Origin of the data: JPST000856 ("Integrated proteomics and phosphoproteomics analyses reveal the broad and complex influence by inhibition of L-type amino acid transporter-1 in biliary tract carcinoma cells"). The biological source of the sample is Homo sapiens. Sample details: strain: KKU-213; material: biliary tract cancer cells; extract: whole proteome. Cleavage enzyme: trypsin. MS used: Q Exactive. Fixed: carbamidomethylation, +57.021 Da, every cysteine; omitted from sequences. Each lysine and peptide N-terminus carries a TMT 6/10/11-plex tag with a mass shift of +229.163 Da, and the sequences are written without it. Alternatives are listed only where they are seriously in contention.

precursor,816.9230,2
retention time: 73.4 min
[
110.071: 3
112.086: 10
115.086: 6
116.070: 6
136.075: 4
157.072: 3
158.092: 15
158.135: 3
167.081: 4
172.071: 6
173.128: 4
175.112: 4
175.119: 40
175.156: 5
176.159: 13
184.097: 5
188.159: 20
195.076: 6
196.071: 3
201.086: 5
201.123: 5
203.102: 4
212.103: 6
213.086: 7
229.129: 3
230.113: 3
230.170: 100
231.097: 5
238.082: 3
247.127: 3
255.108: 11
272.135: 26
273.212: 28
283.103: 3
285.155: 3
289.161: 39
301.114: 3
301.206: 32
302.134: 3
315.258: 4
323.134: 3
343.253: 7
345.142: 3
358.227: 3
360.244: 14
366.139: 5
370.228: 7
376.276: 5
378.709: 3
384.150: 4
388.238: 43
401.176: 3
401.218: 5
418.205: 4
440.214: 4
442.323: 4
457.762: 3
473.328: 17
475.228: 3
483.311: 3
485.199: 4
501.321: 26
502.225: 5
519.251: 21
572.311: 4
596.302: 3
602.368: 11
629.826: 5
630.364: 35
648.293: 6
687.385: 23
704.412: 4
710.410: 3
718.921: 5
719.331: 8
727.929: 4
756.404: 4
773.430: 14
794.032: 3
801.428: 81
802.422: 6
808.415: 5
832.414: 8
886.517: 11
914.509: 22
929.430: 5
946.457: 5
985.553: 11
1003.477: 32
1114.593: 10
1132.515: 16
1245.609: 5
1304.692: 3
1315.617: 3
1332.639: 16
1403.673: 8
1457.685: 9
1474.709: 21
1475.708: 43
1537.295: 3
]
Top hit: ASLEGNLAETENR (almost certain)
Chemical formula: C64[13C]4H114N19[15N]O26
Neutral mass: 1631.831 Da
Order not shown by the fragments: none
Fragment annotation: R-NH3 immonium 112.09 | y1-NH3 158.09 | internal-GN 172.07 | internal-SL-CO 173.13 | y1 175.12 | internal-AE 201.09 | internal-SL 201.12 | internal-ET-CO 203.10 | internal-ET-H2O 213.09 | whole tag 230.17 | internal-ET 231.10 | y2-NH3 272.14 | a1 273.21 | internal-EGN-H2O 283.10 | internal-GNL 285.16 | y2 289.16 | internal-EGN 301.11 | b1 301.21 | internal-AET 302.13 | internal-TEN 345.14 | a2 360.24 | b2-H2O 370.23 | b2 388.24 | y3-NH3 401.18 | y3 418.21 | a3 473.33 | b3-H2O 483.31 | b3 501.32 | y4-NH3 502.23 | y4 519.25 | a4 602.37 | b4 630.36 | y5 648.29 | b5 687.39 | y6 719.33 | a6 773.43 | b6 801.43 | precursor-NH3²⁺ 808.42 | y7 832.41 | a7 886.52 | b7 914.51 | y8-NH3 929.43 | y8 946.46 | b8 985.55 | y9 1003.48 | b9 1114.59 | y10 1132.52 | y11 1245.61 | y12-NH3 1315.62 | y12 1332.64